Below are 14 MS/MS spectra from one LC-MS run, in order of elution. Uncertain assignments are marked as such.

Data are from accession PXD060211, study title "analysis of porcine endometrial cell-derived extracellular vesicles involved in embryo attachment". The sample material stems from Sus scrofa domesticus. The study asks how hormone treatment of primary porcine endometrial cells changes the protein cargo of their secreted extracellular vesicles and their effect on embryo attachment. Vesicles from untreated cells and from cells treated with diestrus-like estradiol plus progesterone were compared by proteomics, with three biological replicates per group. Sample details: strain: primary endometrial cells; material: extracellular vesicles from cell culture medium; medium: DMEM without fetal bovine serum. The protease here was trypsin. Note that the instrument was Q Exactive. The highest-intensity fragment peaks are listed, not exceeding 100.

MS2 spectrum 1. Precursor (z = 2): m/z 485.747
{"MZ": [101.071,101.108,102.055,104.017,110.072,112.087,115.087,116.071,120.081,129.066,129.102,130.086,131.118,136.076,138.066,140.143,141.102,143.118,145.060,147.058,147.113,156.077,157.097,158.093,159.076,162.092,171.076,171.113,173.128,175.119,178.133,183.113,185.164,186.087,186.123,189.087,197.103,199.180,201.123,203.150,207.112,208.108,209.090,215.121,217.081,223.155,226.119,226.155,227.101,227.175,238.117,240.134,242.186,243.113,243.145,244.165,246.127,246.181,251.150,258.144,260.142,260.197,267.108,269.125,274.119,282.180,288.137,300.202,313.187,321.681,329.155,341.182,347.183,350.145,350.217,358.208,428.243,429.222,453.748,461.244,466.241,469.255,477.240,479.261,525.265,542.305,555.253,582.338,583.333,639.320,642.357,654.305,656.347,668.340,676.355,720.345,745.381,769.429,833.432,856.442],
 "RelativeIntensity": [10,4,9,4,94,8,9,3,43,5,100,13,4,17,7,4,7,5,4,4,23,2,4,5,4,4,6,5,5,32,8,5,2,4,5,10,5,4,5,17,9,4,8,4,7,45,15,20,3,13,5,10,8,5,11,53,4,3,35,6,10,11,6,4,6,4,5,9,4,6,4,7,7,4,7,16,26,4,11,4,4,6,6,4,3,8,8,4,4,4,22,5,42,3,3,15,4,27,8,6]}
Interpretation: unknown

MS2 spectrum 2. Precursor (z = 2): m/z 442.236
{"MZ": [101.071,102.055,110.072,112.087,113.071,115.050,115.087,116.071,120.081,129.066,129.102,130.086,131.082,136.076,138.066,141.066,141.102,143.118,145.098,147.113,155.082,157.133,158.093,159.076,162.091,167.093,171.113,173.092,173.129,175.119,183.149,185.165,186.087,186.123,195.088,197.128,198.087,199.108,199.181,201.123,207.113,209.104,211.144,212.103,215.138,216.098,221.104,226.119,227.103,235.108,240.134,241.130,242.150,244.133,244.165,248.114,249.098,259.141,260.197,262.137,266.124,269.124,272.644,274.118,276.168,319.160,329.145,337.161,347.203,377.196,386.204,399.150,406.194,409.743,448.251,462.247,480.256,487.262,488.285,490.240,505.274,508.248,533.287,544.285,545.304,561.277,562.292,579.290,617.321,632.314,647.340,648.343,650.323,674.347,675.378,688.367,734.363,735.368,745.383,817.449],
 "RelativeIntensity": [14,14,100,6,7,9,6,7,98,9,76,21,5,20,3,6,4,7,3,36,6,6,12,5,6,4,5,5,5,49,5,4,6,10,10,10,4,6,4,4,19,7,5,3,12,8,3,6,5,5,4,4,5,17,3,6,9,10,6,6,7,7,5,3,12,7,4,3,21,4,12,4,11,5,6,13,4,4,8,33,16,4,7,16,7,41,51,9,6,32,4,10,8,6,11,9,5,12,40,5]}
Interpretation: no peptide assigned

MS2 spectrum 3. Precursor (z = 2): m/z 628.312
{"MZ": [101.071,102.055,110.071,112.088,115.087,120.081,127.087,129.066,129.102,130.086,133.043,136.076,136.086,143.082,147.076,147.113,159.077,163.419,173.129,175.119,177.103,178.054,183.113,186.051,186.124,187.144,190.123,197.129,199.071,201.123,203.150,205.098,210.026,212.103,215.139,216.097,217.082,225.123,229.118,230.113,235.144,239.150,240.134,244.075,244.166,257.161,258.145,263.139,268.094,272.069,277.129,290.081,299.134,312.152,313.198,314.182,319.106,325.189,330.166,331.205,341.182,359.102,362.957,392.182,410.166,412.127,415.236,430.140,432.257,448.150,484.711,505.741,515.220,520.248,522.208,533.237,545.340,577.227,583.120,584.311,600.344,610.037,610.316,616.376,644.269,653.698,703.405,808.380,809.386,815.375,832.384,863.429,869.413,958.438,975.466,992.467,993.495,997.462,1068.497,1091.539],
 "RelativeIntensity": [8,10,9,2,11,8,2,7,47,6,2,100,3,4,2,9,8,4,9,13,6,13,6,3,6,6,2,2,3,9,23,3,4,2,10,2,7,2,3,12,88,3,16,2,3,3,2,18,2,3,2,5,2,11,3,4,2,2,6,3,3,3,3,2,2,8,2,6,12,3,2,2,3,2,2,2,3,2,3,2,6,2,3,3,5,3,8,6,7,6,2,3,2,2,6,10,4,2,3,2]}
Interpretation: not identified

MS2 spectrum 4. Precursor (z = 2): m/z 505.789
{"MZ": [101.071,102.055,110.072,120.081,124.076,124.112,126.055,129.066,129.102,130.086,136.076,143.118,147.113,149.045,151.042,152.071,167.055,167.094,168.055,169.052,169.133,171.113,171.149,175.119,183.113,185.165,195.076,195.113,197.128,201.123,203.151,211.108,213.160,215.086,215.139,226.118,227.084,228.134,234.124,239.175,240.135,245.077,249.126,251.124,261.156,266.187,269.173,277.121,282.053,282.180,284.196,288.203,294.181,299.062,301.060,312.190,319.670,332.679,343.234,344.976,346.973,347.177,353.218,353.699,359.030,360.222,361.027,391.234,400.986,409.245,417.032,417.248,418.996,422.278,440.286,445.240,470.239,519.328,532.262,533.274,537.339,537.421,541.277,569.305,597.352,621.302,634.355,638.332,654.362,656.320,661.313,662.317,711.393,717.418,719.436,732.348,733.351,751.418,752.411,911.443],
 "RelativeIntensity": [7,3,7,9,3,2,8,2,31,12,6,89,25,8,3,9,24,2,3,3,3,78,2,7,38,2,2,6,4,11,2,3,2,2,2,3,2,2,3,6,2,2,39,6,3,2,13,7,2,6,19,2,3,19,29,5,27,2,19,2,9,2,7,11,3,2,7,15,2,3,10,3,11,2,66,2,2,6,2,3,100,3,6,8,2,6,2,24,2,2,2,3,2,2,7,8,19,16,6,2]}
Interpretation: unknown

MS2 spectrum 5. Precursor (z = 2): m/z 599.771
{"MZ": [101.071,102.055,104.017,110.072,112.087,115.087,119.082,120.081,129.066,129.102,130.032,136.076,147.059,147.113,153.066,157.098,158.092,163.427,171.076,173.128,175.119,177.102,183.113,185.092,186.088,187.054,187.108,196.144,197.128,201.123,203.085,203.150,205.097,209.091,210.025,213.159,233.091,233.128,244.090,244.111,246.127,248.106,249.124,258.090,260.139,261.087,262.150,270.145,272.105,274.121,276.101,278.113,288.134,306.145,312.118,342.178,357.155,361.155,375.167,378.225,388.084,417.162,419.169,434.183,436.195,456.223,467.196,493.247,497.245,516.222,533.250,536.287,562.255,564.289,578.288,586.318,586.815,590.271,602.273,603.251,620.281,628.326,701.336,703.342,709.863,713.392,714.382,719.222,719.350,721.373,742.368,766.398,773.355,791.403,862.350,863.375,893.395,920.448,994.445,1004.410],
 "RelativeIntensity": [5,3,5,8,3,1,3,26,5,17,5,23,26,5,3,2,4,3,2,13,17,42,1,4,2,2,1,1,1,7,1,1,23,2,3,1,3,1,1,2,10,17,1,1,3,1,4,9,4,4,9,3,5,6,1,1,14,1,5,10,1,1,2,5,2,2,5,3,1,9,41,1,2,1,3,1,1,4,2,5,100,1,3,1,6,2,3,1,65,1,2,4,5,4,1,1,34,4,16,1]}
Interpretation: GFTC[+71.0371]VSPC[+71.0371]SR
Chance of being right: 90%
Fragment matches: 620.281 (y5), 719.350 (y6), 177.102 (a2), 533.250 (y4), 893.395 (y7), 120.081 (immonium F), 205.097 (b2), 248.106 (int TC[+71.0371]-CO), 175.119 (y1), 994.445 (y8), 246.127 (int C[+71.0371]V-CO), 276.101 (int TC[+71.0371]), 516.222 (y4-NH3), 306.145 (b3), 603.251 (y5-NH3), 375.167 (int TC[+71.0371]V), 288.134 (b3-H2O), 158.092 (y1-NH3), 274.121 (int C[+71.0371]V), 272.105 (int PC[+71.0371]), 185.092 (int SP), 262.150 (y2), 112.087 (immonium R-NH3), 701.336 (y6-H2O), 157.098 (int SP-CO), 562.255 (y9-H2O(2+)), 602.273 (y5-H2O), 419.169 (y3-NH3), 436.195 (y3), 244.111 (int PC[+71.0371]-CO), 361.155 (int C[+71.0371]VS), 249.124 (int FT), 187.108 (int VS), 258.090 (int TC[+71.0371]-H2O)

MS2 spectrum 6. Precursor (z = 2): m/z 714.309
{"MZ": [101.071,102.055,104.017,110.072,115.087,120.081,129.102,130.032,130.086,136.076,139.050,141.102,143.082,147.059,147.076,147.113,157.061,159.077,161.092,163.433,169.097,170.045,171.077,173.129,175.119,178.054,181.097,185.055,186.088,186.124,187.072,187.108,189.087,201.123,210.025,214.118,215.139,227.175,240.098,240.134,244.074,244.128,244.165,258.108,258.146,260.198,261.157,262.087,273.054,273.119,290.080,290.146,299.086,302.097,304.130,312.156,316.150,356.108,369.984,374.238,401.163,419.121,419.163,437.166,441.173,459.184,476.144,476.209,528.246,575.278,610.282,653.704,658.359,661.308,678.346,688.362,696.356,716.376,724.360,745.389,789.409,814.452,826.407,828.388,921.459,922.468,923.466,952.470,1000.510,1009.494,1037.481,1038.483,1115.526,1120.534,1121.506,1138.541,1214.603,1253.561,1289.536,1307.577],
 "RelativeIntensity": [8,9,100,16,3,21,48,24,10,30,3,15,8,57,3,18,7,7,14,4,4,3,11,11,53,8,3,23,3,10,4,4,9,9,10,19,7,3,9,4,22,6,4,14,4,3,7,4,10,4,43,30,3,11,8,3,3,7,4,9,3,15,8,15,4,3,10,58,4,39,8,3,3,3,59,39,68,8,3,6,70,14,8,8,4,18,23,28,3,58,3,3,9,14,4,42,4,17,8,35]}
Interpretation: C[+71.0371]DEGYTLVGEDR
Chance of being right: 90%
Fragment matches: 789.409 (y7), 1009.494 (y9), 476.209 (y4), 147.059 (a1), 175.119 (y1), 290.080 (b2), 1138.541 (y10), 688.362 (y6), 575.278 (y5), 290.146 (y2), 136.076 (immonium Y), 952.470 (y8), 1253.561 (y11), 419.121 (b3), 1120.534 (y10-H2O), 302.097 (int DEG), 476.144 (b4), 102.055 (immonium E), 159.077 (int EG-CO), 215.139 (int TL), 273.119 (y2-NH3), 262.087 (a2), 187.072 (int EG), 1121.506 (y10-NH3), 401.163 (int VGED), 459.184 (y4-NH3)

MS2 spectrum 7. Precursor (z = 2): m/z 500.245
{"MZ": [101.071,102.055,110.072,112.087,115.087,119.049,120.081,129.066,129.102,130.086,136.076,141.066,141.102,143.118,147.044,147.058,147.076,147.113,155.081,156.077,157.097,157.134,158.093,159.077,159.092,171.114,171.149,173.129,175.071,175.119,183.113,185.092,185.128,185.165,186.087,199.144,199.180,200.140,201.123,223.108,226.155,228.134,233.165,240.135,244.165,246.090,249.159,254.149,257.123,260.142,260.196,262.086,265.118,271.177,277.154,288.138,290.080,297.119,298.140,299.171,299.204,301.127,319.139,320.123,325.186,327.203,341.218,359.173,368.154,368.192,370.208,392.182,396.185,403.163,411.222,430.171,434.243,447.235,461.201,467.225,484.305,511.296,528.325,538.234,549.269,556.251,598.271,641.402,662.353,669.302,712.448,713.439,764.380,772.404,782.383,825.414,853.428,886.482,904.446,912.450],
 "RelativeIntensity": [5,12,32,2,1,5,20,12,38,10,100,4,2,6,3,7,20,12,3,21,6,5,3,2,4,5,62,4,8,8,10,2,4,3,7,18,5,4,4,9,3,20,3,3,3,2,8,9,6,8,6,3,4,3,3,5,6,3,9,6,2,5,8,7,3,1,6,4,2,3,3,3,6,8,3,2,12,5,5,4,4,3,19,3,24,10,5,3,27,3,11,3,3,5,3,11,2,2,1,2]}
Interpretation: SSYLDC[+71.0371]IK
Chance of being right: 90%
Fragment matches: 136.076 (immonium Y), 129.102 (y1-H2O), 662.353 (y5), 549.269 (y4), 147.076 (a2), 147.113 (y1), 434.243 (y3), 825.414 (y6), 130.086 (y1-NH3), 175.071 (b2), 403.163 (int LDC[+71.0371]), 320.123 (b3-H2O), 260.196 (y2), 392.182 (int YLD), 912.450 (y7)

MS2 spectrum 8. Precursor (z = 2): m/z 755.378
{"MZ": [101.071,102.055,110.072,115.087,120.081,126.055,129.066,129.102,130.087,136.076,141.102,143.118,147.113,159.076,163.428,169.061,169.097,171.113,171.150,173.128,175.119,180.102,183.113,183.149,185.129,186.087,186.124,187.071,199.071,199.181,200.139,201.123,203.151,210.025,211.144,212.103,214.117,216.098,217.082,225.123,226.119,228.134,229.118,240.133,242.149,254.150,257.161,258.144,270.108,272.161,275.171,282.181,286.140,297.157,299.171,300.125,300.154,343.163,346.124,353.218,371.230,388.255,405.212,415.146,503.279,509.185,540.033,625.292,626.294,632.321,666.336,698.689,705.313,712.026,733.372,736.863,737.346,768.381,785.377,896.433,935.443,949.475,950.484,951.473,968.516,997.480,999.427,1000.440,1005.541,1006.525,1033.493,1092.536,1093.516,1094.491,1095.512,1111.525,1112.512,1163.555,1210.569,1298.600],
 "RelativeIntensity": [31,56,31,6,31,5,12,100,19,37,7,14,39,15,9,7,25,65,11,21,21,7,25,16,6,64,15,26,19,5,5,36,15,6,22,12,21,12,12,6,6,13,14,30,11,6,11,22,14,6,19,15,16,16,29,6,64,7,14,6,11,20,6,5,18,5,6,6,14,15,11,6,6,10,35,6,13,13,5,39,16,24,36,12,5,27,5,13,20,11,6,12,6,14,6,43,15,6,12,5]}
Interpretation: LGEVNTYTEDLQK
Chance of being right: 99%
Fragment matches: 129.102 (y1-H2O), 171.113 (b2), 300.154 (b3), 102.055 (immonium E), 1111.525 (y9), 896.433 (y7), 147.113 (y1), 136.076 (immonium Y), 733.372 (y6), 101.071 (immonium Q), 997.480 (y8), 258.144 (y2-NH3), 388.255 (y3), 275.171 (y2), 130.087 (y1-NH3), 503.279 (y4), 286.140 (int GEV), 632.321 (y5), 1094.491 (y9-NH3), 143.118 (a2), 346.124 (int TED), 371.230 (y3-NH3), 257.161 (y2-H2O), 343.163 (int EVN), 1093.516 (y9-H2O), 272.161 (a3), 509.185 (int YTED)

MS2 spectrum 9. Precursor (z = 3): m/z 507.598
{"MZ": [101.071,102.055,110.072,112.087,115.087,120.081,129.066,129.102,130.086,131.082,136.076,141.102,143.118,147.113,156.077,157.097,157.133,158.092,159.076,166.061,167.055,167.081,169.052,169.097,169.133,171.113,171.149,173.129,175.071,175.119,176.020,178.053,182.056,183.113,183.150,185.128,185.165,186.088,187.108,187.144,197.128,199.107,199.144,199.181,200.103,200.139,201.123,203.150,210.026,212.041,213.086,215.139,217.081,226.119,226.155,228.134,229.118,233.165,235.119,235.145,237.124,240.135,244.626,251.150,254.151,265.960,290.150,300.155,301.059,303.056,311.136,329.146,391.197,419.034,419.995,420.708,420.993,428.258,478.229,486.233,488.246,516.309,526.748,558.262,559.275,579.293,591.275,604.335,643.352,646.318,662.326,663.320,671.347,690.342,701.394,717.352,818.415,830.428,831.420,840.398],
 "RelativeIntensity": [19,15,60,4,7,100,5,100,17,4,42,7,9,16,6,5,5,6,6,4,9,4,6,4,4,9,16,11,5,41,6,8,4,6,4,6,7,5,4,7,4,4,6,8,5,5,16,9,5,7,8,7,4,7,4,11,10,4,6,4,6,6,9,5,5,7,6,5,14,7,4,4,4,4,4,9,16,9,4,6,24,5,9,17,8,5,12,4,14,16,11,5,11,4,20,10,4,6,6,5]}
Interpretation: not identified

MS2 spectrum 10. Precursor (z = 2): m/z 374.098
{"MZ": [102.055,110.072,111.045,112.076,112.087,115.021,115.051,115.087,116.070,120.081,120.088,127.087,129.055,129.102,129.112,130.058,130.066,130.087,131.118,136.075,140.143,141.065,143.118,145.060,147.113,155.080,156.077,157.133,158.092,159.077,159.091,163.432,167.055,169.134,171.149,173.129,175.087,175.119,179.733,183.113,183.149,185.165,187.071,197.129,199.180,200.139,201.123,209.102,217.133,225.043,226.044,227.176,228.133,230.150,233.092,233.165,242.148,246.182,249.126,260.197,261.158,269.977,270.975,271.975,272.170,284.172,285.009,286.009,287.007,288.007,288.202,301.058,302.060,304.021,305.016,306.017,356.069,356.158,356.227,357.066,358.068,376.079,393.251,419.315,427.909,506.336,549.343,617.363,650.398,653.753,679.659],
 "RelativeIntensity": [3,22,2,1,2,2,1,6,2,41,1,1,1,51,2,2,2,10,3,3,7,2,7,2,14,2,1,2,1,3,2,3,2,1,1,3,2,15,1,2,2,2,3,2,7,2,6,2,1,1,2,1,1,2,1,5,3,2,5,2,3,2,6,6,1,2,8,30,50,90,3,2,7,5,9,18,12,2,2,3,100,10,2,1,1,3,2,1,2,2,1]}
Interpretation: not identified

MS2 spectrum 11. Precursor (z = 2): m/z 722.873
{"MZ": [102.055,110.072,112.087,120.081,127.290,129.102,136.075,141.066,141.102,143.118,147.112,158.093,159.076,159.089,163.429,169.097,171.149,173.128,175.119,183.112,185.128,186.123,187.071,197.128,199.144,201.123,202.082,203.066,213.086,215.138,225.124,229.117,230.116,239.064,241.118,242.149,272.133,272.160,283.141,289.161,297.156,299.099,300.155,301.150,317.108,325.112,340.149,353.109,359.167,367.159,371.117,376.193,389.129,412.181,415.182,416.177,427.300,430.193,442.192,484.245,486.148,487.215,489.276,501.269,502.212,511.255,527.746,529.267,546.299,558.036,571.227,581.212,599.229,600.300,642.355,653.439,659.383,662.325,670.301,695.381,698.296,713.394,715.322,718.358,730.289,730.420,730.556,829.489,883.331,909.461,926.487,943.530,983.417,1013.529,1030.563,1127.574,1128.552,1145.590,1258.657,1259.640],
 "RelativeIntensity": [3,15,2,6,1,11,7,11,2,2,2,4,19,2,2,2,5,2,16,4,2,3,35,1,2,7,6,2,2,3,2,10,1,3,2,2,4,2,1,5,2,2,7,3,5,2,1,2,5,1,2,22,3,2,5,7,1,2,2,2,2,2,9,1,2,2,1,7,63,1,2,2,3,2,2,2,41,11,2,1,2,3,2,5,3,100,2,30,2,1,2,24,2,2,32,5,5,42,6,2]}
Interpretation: GEIDSNVALGLSNR
Chance of being right: 99%
Fragment matches: 730.420 (y7), 546.299 (y5), 1145.590 (y11), 659.383 (y6), 187.071 (b2), 1030.563 (y10), 829.489 (y8), 943.530 (y9), 376.193 (y3), 159.076 (a2), 175.119 (y1), 229.117 (int ID), 489.276 (y4), 529.267 (y5-NH3), 300.155 (b3), 416.177 (int DSNV), 201.123 (int LS), 202.082 (int SN), 359.167 (y3-NH3), 1128.552 (y11-NH3), 317.108 (int DSN), 289.161 (y2), 415.182 (b4), 1127.574 (y11-H2O), 183.112 (int LS-H2O), 158.093 (y1-NH3), 272.133 (y2-NH3), 102.055 (immonium E), 599.229 (b6-NH3), 713.394 (y7-NH3), 301.150 (int SNV), 272.160 (a3), 1013.529 (y10-NH3), 173.128 (int LS-CO), 242.149 (int ALG), 715.322 (b7), 203.066 (int DS), 502.212 (b5), 698.296 (b7-NH3), 642.355 (y6-NH3), 112.087 (immonium R-NH3), 299.099 (int DSN-H2O), 430.193 (int IDSN), 185.128 (int AL), 283.141 (int SNV-H2O)

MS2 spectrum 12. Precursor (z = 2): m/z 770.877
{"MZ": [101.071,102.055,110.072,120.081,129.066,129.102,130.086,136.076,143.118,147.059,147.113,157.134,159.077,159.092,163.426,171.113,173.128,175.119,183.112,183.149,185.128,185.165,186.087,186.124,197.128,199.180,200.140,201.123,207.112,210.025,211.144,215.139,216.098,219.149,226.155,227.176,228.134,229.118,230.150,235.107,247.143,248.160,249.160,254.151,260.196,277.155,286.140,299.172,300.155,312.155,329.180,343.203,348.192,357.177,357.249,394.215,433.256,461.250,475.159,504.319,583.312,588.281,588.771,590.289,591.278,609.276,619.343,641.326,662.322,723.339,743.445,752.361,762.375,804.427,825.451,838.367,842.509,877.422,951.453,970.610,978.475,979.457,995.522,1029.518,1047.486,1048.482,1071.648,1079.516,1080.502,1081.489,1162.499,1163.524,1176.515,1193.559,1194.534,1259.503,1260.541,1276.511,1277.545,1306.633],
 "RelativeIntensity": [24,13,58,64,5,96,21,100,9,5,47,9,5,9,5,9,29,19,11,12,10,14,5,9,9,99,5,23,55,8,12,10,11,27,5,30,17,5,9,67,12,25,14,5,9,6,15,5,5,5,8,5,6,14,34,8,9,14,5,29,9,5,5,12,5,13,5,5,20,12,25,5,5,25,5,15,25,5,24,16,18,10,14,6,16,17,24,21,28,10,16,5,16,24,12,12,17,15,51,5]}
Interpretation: YAINTC[+71.0371]GQDFPLK
Chance of being right: 90%
Fragment matches: 136.076 (immonium Y), 129.102 (y1-H2O), 235.107 (b2), 120.081 (immonium F), 207.112 (a2), 147.113 (y1), 357.249 (y3), 504.319 (y4), 804.427 (y7), 101.071 (immonium Q), 1193.559 (y10), 1079.516 (y9), 130.086 (y1-NH3), 978.475 (y8), 260.196 (y2), 329.180 (int INT), 348.192 (b3), 619.343 (y5), 475.159 (int C[+71.0371]GQD), 299.172 (int AIN), 588.281 (y10-H2O(2+)), 1306.633 (y11), 588.771 (y10-NH3(2+))

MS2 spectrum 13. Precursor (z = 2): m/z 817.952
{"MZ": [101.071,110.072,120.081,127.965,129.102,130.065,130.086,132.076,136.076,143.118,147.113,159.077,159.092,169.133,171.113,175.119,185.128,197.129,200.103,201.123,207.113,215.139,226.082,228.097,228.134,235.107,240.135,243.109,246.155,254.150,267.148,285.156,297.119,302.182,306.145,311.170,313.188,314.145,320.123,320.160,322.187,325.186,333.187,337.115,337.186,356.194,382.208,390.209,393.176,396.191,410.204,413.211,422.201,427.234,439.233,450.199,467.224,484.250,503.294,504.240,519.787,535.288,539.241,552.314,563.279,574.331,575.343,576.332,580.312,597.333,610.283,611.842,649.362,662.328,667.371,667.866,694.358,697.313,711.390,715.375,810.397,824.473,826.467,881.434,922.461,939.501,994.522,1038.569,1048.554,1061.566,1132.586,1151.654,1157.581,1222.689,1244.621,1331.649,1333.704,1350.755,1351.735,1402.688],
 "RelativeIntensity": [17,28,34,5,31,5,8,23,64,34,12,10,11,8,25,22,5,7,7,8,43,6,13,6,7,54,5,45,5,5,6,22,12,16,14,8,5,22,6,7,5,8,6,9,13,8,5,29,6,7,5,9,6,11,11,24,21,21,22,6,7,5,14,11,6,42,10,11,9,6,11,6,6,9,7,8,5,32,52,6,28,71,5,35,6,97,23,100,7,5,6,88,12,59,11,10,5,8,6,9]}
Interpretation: GLNQALVDLHALGSAR
Chance of being right: 99%
Fragment matches: 1038.569 (y10), 939.501 (y9), 1151.654 (y11), 824.473 (y8), 1222.689 (y12), 711.390 (y7), 243.109 (int NQ), 574.331 (y6), 143.118 (a2), 390.209 (y4), 110.072 (immonium H), 171.113 (b2), 314.145 (int NQA), 285.156 (b3), 175.119 (y1), 503.294 (y5), 484.250 (b5), 467.224 (b5-NH3), 101.071 (immonium Q), 576.332 (y11(2+)), 159.077 (int SA), 413.211 (b4), 580.312 (b6-NH3), 1350.755 (y13), 667.866 (y13-NH3(2+) 13C), 356.194 (int LNQ), 396.191 (b4-NH3), 667.371 (y13-NH3(2+)), 200.103 (int QA), 519.787 (y10(2+)), 228.134 (int LN), 267.148 (b3-H2O), 597.333 (b6), 611.842 (y12(2+)), 333.187 (y3), 246.155 (y2), 185.128 (int AL), 322.187 (int LHA), 694.358 (y7-NH3), 1061.566 (b10), 313.188 (int QAL)

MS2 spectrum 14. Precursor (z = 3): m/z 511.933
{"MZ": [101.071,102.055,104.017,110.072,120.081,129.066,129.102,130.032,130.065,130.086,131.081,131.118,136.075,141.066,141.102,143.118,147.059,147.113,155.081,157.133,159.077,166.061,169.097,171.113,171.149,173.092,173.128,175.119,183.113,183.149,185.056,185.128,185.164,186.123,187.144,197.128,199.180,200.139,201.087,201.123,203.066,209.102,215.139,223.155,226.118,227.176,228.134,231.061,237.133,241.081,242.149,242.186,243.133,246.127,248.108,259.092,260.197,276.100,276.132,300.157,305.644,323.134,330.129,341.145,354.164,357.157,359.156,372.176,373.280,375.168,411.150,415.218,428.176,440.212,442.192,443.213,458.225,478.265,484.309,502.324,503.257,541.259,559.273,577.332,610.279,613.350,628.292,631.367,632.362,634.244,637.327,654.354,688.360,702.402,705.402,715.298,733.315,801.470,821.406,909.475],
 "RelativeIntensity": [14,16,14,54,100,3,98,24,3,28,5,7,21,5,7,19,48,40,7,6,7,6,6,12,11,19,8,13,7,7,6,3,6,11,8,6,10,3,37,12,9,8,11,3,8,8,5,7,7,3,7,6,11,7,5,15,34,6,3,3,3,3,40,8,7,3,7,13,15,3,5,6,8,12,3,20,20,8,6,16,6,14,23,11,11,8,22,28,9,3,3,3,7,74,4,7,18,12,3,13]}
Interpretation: DDKVTC[+71.0371]VAEELLK
Chance of being right: 90%
Fragment matches: 129.102 (y1-H2O), 702.402 (y6), 147.113 (y1), 330.129 (int AEE), 260.197 (y2), 130.086 (y1-NH3), 631.367 (y5), 559.273 (b5), 443.213 (b8-H2O(2+)), 458.225 (b4), 733.315 (b6), 102.055 (immonium E), 502.324 (y4), 373.280 (y3), 541.259 (b5-H2O), 372.176 (int EEL), 440.212 (b4-H2O), 801.470 (y7), 203.066 (a2), 613.350 (y5-H2O), 341.145 (b3-H2O), 187.144 (y3(2+)), 231.061 (b2), 354.164 (int EEL-H2O), 359.156 (b3), 242.186 (y2-H2O), 484.309 (y4-H2O), 375.168 (int VTC[+71.0371]), 357.157 (int VTC[+71.0371]-H2O), 300.157 (int VAE)